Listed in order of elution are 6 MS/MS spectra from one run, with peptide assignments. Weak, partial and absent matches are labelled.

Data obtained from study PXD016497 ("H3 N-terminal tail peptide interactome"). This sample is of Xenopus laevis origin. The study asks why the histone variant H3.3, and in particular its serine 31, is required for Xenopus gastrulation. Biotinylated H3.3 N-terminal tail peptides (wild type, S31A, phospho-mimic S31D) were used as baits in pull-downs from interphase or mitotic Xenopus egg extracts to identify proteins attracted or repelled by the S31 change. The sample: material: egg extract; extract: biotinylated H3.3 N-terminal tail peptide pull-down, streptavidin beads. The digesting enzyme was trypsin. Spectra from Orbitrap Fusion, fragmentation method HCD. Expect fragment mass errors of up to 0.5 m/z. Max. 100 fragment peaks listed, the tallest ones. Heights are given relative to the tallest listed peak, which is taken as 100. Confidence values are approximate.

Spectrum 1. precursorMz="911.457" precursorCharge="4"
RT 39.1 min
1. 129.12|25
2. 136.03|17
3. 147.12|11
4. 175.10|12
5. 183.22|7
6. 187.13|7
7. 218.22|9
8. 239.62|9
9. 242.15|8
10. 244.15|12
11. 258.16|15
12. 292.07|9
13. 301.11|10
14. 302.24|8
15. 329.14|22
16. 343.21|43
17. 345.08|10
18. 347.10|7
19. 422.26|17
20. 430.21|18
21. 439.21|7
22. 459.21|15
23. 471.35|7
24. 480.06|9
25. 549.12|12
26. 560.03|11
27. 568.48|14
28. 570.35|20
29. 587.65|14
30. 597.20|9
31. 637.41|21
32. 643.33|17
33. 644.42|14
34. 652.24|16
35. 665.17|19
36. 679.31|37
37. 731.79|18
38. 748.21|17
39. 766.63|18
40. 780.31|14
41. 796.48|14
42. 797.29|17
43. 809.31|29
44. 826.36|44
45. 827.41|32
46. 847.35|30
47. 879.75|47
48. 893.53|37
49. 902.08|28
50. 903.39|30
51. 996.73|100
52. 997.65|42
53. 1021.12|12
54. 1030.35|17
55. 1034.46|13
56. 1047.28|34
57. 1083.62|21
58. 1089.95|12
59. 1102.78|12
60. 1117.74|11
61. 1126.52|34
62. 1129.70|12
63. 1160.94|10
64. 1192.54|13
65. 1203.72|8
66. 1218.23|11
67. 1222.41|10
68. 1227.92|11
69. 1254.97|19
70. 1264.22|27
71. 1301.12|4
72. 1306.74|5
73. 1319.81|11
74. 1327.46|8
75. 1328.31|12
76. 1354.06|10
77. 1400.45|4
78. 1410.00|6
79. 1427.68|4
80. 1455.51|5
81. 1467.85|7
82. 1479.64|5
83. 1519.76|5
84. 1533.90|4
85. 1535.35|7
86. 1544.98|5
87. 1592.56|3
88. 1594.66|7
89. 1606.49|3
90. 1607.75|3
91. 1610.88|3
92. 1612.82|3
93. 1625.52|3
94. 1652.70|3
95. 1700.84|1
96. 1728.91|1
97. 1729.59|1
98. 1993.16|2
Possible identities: no reliable match

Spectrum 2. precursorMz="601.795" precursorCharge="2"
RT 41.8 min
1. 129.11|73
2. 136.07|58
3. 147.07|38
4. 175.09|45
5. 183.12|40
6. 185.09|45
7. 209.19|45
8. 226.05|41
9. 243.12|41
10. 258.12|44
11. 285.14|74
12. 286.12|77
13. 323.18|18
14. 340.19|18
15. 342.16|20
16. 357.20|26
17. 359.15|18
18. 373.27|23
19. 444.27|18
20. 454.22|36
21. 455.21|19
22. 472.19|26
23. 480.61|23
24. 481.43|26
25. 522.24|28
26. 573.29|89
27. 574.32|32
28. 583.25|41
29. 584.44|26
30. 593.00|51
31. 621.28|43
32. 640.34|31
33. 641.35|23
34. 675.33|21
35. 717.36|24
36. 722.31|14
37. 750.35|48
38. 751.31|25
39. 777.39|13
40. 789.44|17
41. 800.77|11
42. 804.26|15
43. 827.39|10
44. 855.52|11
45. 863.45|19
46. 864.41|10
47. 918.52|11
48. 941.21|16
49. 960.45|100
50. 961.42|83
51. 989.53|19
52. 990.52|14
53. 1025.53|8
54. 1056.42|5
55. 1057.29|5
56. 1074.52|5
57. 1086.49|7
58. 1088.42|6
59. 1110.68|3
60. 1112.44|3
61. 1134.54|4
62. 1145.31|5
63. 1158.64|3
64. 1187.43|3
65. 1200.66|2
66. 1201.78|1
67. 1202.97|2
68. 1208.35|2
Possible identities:
1. QNPLEVMSER (0.98)
Peak assignments:
175.09,y1
226.05,b2-NH3
243.12,b2
286.12,y2-H2O
323.18,b3-NH3
340.19,b3
373.27,y3-H2O
522.24,y4
593.00,precursor-H2O++
621.28,y5
750.35,y6
751.31,y6 iso1
863.45,y7
864.41,y7 iso1
960.45,y8
1056.42,y9-H2O
1074.52,y9

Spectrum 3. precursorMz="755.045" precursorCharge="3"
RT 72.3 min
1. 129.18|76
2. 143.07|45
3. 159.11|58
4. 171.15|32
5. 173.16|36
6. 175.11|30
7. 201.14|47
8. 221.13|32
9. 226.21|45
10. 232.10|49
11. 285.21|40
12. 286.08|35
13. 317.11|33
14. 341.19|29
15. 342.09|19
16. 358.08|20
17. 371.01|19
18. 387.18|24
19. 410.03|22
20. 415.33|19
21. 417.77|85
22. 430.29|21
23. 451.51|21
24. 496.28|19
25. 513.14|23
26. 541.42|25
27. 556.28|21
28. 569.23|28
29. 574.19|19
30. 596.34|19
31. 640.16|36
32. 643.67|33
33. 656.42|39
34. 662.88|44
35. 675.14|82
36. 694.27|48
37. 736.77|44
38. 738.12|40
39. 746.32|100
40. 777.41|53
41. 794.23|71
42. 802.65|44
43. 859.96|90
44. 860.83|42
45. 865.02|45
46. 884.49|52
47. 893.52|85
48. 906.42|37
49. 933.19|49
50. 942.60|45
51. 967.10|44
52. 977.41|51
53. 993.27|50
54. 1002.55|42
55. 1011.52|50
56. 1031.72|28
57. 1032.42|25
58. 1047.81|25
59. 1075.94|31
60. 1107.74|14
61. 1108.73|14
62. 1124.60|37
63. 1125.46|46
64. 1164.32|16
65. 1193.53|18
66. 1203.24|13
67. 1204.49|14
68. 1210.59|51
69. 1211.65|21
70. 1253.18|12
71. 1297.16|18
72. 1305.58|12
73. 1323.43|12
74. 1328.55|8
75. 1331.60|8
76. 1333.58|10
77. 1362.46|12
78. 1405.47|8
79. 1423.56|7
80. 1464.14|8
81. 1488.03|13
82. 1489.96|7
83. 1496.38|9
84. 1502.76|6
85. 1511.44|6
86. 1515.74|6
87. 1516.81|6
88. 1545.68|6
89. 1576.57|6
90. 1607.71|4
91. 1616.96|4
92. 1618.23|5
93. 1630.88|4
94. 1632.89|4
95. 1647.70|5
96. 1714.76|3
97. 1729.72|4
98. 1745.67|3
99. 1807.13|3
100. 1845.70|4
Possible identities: unassigned

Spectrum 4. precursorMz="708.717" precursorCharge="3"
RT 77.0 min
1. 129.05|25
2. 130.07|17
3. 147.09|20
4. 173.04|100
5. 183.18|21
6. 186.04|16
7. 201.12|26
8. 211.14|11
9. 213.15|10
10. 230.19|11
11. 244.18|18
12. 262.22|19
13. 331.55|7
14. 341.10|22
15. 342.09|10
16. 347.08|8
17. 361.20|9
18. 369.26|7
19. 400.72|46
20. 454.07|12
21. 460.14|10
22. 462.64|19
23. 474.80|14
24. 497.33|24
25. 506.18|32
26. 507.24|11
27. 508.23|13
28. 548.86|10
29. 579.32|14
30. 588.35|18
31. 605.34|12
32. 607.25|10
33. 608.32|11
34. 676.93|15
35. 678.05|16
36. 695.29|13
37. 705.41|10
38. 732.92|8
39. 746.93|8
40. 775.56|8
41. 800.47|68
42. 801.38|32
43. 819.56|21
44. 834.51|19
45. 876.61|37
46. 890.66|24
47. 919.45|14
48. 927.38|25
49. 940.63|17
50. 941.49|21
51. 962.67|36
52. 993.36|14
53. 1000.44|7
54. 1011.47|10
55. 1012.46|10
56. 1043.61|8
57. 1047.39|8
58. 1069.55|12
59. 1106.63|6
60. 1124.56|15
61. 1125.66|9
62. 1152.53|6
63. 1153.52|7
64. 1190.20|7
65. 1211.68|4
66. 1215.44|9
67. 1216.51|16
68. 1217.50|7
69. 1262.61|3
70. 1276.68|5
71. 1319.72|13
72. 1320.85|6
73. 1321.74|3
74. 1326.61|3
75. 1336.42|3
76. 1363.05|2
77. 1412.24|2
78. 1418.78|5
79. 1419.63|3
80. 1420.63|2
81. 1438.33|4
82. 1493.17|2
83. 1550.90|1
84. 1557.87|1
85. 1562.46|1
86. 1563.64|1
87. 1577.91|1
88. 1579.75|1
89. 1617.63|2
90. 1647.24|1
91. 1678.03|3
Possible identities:
1. SLPLSAHVGFDSLPDQLVTK (0.99)
Peak assignments:
129.05,y1-H2O
147.09,y1
173.04,a2
183.18,b2-H2O
201.12,b2
230.19,y2-H2O
347.08,y3
400.72,y7++
460.14,y4
588.35,y5
800.47,y7
801.38,y7 iso1
834.51,a9
962.67,y18++
1000.44,y9
1106.63,b11-H2O
1124.56,b11
1125.66,b11 iso1
1211.68,b12
1262.61,y11
1319.72,y12
1320.85,y12 iso1
1418.78,y13
1419.63,y13 iso1

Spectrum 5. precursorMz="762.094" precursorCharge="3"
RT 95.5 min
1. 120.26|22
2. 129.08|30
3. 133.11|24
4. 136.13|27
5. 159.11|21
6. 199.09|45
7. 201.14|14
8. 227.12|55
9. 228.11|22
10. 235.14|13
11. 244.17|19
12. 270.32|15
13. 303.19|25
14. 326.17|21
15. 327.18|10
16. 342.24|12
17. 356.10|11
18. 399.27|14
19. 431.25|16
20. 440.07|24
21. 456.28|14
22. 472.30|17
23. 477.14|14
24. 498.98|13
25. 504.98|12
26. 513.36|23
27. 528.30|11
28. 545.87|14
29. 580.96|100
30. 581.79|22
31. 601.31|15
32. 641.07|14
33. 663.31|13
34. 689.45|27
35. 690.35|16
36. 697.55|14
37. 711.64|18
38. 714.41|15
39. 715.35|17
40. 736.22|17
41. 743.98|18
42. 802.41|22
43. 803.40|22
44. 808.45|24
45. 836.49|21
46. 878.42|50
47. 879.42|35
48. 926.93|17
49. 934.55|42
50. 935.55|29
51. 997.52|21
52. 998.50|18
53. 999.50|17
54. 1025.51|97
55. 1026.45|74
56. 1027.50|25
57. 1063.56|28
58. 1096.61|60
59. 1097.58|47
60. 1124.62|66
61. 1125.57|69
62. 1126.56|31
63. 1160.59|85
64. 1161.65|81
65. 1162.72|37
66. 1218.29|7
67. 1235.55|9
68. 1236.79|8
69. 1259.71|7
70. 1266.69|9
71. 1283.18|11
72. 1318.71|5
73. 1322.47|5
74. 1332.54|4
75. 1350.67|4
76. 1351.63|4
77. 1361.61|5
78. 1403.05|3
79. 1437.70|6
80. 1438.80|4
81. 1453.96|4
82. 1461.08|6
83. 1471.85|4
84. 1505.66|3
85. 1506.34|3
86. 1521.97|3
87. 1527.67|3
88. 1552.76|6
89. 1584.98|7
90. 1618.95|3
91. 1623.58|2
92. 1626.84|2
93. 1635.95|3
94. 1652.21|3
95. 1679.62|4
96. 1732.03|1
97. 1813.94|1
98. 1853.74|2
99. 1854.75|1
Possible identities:
1. NATGPRPALFVPEVSFELLVK (0.90)
Peak assignments:
129.08,y1-H2O
326.17,b4-H2O
342.24,y3-NH3
472.30,y4
513.36,b10++
580.96,y10++
601.31,y5
878.42,b9
879.42,b9 iso1
934.55,y8
935.55,y8 iso1
1025.51,b10
1026.45,b10 iso1
1063.56,y9
1124.62,b11
1160.59,y10
1259.71,y11
1350.67,b13

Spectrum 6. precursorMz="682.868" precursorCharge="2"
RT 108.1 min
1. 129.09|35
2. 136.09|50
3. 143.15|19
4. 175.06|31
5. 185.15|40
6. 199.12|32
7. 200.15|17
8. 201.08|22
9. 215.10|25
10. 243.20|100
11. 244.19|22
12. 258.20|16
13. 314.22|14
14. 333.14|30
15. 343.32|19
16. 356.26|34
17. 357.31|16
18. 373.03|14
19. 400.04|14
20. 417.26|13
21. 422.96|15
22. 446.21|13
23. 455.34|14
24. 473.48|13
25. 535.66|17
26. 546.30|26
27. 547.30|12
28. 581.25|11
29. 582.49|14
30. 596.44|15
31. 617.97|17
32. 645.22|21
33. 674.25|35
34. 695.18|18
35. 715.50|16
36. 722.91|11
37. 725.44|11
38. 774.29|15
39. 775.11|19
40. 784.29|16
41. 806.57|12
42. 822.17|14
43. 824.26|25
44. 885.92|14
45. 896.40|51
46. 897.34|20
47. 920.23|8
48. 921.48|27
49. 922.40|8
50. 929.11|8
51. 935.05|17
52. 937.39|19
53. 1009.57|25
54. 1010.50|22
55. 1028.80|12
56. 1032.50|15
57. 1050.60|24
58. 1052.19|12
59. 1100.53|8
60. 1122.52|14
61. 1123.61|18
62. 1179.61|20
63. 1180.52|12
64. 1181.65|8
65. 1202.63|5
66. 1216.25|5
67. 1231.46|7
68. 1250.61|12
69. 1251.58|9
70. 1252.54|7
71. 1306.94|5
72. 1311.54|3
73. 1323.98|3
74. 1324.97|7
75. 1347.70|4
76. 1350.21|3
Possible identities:
1. LELIGMDFIWK (0.85)
2. another sequence or form (0.15)
Peak assignments:
129.09,y1-H2O
215.10,a2
243.20,b2
333.14,y2
356.26,b3
446.21,y3
674.25,precursor-H2O++
896.40,y7
897.34,y7 iso1
1009.57,y8
1032.50,b9
1122.52,y9